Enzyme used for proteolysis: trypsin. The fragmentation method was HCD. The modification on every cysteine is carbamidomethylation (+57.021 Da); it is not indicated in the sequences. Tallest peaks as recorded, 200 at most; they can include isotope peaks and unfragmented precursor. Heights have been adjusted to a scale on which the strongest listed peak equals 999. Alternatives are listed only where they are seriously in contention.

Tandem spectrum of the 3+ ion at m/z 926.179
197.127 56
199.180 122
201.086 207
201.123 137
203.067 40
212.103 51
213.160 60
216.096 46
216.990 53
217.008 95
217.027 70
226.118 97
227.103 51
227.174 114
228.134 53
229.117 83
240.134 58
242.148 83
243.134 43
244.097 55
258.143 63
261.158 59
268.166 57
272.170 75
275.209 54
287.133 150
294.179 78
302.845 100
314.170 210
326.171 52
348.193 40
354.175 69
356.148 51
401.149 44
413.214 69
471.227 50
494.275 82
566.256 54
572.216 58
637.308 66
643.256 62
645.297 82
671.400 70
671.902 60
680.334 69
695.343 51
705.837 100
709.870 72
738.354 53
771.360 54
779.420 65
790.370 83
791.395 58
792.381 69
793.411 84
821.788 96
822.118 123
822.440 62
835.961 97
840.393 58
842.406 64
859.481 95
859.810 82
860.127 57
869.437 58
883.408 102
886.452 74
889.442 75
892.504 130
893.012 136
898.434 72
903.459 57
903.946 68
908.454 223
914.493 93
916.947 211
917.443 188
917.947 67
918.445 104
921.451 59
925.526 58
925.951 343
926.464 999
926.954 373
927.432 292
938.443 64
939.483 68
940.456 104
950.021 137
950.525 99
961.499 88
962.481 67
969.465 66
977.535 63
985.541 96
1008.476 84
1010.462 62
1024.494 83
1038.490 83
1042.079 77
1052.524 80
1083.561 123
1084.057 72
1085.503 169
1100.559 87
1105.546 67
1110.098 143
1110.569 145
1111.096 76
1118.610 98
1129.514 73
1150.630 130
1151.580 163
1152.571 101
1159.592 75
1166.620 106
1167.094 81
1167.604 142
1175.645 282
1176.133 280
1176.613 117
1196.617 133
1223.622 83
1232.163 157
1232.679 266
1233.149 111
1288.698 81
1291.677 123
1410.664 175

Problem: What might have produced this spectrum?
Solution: AEIINH(ox)LADLLTDQREEILLANKK
ID confidence: fairly high, 90%
Alternatives: none in contention

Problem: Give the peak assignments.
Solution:
275.209  y2
671.400  y11^2
779.420  y13^2
835.961  y14^2
892.504  y15^2
950.021  y16^2
985.541  y17^2
1042.079  y18^2
1118.610  y19^2
1175.645  y20^2
1232.163  y21^2
821.788  y21^3
1288.698  y22^2
859.481  y22^3
201.086  b2
314.170  b3
1110.098  y19-NH3^2
1166.620  y20-H2O^2
1167.094  y20-NH3^2
709.870  b13-NH3^2
1150.630  b20-NH3^2
671.902  y11^2 13C
822.118  y21^3 13C
859.810  y22^3 13C
893.012  y15^2 13C
950.525  y16^2 13C
1167.604  y20-NH3^2 13C